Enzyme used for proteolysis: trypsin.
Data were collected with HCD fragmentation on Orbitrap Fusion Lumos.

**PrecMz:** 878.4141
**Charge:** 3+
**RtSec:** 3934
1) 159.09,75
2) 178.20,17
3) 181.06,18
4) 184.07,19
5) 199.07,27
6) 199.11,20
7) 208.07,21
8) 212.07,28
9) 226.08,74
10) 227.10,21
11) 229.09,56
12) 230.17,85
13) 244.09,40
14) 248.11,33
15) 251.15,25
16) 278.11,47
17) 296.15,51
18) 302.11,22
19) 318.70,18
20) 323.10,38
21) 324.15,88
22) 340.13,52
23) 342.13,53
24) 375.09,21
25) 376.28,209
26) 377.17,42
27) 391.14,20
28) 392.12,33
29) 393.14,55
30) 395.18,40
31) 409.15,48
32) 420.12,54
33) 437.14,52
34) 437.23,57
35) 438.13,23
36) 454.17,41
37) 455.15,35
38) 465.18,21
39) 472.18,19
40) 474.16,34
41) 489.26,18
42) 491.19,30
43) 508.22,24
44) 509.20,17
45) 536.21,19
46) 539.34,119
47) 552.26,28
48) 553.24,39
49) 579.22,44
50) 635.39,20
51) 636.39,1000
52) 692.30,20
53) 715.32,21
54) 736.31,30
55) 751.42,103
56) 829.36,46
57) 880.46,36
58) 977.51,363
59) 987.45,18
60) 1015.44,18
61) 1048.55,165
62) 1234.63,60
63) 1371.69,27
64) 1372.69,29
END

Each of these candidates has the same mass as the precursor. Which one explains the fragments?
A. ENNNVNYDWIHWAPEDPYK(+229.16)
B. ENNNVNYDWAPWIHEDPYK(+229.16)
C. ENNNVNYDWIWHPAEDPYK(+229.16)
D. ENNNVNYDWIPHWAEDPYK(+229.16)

ENNNVNYDWIHWAPEDPYK(+229.16) (A). b and y ions with a match: 13 for A, 8 for B, 10 for C and 9 for D.

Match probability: 0.99
Fragment matches:
y1 376.28
y2 539.34
y3 636.39
y3^2 318.70
y4 751.42
y5 880.46
y6 977.51
y6^2 489.26
y7 1048.55
y8 1234.63
y9 1371.69
b2 244.09
b4 472.18
b2-H2O 226.08
b3-H2O 340.13
b4-H2O 454.17
b4-NH3 455.15
b5-H2O 553.24
internal PE-CO 199.11
internal PE 227.10
internal NN 229.09
internal IH 251.15
internal NY 278.11
internal HW-CO 296.15
internal DW 302.11
internal HW 324.15
internal PED 342.13
internal NYD 393.14
internal HWA 395.18
internal WIH 437.23
internal YDW 465.18
internal DWIH 552.26
internal NYDW 579.22
immonium W 159.09
tag ion 230.17
y9 isotope 1372.69